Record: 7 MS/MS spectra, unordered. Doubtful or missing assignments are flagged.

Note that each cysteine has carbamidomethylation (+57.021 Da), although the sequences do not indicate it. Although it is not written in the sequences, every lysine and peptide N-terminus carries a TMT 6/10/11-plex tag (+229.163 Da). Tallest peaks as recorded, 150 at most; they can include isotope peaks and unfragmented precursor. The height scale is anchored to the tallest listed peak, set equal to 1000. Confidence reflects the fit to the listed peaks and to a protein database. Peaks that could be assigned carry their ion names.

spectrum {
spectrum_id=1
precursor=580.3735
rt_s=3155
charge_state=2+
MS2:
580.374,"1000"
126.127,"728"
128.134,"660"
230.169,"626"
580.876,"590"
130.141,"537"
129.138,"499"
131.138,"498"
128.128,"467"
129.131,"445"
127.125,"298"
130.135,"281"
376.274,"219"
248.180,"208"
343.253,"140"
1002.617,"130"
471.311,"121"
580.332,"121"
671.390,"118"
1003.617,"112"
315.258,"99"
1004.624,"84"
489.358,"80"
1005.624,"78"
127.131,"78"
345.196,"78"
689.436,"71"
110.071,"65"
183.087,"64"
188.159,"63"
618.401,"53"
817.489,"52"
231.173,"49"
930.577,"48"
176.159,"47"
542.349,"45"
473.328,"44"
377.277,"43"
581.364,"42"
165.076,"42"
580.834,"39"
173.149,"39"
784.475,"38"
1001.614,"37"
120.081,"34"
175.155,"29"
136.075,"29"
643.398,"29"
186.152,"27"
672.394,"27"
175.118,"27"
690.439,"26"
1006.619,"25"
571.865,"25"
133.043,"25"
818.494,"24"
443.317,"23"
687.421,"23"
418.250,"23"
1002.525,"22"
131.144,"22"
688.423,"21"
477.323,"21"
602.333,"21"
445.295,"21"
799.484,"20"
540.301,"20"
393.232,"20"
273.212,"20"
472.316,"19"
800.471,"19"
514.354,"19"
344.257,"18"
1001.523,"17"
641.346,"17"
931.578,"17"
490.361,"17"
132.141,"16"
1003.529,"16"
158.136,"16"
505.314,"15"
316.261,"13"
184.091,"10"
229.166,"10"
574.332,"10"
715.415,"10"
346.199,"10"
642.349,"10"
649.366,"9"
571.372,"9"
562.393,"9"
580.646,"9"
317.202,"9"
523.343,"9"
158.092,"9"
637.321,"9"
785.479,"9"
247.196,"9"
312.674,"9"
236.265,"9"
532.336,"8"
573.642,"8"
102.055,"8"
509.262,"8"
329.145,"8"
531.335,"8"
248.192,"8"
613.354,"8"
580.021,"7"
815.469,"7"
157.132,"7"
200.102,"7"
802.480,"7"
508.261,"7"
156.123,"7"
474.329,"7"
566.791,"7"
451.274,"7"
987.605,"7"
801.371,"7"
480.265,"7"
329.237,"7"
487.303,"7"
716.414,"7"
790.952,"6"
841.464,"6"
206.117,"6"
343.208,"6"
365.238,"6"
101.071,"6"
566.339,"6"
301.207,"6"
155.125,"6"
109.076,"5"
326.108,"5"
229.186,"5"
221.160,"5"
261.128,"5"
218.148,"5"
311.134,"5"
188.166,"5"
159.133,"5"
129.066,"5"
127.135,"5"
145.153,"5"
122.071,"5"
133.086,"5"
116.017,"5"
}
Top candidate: unknown

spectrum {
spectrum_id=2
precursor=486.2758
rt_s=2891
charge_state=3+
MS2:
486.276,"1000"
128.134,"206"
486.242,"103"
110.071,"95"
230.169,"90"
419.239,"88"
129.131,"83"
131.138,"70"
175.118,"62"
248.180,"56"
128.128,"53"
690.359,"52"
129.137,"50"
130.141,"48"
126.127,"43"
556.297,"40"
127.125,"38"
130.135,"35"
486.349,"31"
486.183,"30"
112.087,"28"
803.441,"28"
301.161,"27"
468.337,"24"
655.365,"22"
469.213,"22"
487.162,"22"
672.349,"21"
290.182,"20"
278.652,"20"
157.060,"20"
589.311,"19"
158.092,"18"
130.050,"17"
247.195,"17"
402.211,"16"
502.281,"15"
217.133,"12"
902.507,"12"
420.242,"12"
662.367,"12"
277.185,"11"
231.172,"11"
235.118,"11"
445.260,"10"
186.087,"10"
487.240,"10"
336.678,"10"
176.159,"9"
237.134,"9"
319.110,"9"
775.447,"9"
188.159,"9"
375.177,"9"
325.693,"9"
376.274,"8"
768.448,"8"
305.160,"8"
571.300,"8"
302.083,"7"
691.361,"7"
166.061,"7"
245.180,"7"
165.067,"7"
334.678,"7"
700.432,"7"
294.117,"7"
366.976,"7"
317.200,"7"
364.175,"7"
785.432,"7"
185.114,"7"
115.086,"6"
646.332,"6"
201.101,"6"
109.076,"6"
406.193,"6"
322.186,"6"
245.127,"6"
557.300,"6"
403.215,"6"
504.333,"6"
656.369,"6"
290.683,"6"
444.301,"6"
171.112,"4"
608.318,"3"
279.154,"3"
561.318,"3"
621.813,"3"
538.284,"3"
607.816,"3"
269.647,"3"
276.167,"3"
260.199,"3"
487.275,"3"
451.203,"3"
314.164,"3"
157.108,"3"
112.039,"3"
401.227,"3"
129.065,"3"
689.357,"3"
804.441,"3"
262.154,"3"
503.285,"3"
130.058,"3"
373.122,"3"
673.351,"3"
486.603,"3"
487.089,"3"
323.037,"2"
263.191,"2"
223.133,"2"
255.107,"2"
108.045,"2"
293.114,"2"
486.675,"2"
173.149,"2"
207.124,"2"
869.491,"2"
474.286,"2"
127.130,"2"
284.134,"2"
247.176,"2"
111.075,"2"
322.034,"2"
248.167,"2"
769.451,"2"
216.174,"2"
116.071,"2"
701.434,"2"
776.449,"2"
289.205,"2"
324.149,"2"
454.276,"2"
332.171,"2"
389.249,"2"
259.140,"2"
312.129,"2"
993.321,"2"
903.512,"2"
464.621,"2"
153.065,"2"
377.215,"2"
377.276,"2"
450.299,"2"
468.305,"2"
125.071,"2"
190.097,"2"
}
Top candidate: unknown

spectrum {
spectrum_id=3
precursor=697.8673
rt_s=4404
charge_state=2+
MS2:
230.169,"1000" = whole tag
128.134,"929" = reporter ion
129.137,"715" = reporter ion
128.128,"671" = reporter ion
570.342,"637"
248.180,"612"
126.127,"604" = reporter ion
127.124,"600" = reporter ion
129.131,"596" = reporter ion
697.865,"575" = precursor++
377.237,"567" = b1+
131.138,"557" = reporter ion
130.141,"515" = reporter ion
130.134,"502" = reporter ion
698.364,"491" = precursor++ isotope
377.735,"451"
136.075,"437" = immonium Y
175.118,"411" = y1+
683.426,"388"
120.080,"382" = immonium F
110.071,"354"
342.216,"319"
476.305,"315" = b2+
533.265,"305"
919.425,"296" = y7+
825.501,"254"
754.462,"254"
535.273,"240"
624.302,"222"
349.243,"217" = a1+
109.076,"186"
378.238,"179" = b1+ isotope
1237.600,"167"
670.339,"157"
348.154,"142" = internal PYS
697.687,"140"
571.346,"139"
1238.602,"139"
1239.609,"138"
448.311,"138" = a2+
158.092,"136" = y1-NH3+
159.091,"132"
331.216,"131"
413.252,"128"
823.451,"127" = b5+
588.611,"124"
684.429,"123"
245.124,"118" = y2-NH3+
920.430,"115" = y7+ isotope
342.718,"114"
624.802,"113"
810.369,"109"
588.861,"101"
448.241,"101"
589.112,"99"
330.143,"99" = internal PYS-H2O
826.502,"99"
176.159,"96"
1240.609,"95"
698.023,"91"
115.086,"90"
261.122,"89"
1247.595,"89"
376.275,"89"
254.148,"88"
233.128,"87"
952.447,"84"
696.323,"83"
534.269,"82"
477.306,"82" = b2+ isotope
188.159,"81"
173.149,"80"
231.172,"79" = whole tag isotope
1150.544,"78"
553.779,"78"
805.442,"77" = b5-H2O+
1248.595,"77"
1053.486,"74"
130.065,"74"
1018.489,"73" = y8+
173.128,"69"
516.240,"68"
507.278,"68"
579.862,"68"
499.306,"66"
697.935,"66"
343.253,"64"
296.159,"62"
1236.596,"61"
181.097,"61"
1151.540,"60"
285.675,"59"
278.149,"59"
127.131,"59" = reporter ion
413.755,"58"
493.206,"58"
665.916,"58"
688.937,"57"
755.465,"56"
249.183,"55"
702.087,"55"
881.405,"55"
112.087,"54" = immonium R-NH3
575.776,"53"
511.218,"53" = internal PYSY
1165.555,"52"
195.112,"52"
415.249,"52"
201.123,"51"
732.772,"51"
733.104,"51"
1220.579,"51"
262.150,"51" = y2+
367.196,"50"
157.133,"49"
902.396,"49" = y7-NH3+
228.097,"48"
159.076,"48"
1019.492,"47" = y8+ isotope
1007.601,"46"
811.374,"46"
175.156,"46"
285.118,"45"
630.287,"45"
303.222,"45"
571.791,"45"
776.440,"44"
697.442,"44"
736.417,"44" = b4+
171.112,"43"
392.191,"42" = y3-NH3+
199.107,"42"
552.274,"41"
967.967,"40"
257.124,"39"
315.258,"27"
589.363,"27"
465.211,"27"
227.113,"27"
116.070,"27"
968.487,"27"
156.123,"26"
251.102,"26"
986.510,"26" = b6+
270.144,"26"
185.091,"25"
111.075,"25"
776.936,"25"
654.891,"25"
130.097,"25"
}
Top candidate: FVPYSYFSR 0.80; or something else 0.20

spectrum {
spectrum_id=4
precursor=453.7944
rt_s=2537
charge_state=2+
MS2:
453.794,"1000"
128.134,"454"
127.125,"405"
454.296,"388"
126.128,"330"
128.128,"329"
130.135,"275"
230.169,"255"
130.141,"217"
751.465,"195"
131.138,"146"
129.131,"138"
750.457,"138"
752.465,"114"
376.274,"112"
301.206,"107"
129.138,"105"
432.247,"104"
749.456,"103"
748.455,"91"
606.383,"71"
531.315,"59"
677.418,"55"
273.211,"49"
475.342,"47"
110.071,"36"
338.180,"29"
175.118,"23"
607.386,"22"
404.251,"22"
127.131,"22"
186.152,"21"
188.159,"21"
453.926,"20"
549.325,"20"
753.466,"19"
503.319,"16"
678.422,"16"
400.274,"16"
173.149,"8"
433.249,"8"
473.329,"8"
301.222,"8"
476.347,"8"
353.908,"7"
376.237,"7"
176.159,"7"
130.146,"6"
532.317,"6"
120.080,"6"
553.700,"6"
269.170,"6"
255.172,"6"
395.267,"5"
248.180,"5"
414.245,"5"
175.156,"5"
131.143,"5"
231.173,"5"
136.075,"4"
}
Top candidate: unassigned

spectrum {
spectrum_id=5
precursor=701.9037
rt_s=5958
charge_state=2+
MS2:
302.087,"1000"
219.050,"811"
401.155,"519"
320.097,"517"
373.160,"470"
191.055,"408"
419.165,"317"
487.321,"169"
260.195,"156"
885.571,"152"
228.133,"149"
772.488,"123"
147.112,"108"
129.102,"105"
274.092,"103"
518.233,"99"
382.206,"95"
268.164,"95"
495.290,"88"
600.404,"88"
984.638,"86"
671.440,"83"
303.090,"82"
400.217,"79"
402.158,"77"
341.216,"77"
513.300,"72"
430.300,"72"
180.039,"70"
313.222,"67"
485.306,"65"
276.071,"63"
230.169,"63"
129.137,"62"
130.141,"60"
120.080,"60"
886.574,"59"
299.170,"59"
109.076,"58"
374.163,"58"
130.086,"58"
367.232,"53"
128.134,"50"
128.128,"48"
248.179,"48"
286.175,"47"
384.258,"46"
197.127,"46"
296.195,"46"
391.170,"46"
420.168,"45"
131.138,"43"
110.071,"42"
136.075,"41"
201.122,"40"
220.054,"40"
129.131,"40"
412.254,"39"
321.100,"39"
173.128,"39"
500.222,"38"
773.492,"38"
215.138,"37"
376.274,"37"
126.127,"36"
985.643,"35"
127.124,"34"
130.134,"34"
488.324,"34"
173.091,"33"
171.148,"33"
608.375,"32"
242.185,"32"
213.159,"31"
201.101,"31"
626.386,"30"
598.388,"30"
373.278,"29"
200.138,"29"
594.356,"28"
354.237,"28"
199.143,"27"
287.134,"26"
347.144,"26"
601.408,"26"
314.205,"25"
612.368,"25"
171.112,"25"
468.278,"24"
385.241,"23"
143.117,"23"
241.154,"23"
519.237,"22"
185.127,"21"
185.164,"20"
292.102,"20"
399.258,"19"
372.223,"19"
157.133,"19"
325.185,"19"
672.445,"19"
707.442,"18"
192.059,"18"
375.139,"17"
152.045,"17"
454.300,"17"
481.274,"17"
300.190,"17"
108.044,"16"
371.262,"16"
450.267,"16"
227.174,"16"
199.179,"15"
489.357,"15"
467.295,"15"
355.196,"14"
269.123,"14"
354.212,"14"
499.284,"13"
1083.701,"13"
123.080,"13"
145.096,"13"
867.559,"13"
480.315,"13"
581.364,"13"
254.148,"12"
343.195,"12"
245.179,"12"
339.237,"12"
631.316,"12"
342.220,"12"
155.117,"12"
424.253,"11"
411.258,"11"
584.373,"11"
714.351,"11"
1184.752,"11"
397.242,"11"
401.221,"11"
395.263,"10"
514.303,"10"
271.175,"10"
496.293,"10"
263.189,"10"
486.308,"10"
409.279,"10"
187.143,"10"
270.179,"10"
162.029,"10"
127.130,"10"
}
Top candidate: no peptide assigned

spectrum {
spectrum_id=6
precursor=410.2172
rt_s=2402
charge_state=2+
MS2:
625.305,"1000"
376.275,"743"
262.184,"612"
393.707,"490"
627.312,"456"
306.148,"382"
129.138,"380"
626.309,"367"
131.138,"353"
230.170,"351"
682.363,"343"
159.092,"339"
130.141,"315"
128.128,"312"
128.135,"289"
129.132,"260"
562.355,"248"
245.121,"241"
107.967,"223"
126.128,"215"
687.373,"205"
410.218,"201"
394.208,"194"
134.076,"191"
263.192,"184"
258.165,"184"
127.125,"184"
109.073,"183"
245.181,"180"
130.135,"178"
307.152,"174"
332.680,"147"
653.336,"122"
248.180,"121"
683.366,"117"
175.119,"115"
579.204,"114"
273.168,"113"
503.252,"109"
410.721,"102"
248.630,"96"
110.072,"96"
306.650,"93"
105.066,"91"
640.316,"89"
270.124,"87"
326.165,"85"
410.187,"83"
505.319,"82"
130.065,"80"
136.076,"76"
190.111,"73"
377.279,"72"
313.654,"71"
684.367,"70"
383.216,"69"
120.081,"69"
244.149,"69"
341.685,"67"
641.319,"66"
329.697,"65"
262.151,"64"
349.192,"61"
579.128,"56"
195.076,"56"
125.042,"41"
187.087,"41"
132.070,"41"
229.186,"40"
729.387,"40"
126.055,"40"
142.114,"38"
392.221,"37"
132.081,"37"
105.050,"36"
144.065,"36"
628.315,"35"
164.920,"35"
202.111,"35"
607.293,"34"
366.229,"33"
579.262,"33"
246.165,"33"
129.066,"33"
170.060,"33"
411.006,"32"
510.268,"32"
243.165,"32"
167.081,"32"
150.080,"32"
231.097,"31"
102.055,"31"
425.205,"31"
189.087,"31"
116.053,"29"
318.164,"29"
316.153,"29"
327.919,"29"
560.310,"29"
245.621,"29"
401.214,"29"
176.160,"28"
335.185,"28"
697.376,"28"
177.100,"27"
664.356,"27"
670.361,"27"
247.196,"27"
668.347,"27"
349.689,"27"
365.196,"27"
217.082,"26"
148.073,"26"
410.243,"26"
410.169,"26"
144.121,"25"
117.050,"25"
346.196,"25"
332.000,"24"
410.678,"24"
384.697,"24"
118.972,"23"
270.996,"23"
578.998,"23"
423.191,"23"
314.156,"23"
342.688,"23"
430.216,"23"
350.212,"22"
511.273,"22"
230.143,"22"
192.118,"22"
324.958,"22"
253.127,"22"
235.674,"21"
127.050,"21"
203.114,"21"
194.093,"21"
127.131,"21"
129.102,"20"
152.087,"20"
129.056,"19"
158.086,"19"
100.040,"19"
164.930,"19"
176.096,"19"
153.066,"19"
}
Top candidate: unidentified

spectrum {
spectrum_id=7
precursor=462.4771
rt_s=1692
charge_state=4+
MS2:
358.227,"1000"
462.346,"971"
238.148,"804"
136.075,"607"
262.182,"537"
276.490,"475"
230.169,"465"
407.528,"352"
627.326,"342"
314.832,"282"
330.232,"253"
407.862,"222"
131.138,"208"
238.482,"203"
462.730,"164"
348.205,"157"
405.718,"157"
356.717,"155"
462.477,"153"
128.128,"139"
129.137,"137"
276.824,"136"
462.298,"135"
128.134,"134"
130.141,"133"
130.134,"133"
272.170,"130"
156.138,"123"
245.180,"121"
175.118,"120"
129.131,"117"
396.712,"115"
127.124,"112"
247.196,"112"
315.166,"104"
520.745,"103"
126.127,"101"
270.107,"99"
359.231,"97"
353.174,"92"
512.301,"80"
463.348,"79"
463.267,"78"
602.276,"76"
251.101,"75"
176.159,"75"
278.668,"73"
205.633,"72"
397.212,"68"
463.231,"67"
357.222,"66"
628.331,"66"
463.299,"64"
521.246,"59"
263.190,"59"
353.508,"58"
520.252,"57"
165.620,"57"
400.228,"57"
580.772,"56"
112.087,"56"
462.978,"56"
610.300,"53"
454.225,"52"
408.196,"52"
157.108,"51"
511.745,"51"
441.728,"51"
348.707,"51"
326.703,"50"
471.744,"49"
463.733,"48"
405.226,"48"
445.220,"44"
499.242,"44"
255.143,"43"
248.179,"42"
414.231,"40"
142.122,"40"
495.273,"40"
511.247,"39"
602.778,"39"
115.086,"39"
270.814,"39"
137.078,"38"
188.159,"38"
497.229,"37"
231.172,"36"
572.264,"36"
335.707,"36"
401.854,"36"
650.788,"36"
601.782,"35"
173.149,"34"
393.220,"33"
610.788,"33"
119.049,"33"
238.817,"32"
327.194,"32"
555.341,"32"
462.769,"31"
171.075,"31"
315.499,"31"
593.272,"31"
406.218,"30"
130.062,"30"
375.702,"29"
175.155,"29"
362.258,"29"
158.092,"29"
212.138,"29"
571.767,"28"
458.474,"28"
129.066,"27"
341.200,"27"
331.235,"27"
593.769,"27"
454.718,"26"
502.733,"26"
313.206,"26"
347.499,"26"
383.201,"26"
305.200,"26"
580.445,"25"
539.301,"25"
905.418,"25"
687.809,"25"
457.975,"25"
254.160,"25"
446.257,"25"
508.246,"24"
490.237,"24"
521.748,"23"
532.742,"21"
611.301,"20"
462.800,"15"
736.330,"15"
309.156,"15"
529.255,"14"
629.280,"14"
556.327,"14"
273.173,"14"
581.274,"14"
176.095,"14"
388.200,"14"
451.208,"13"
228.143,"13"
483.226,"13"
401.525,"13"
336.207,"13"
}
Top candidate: unidentified

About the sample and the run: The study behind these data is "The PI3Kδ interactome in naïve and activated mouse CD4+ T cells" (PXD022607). Biological source: Mus musculus. Recorded for this sample: material: CD4+ T cell blasts; extract: streptavidin affinity purification; mixed: p110δ-AviTag vs control pull-down, unstimulated vs TCR-stimulated. Proteolytic enzyme: trypsin. Mass spectrometer: Q Exactive Plus. Fragmentation method: HCD.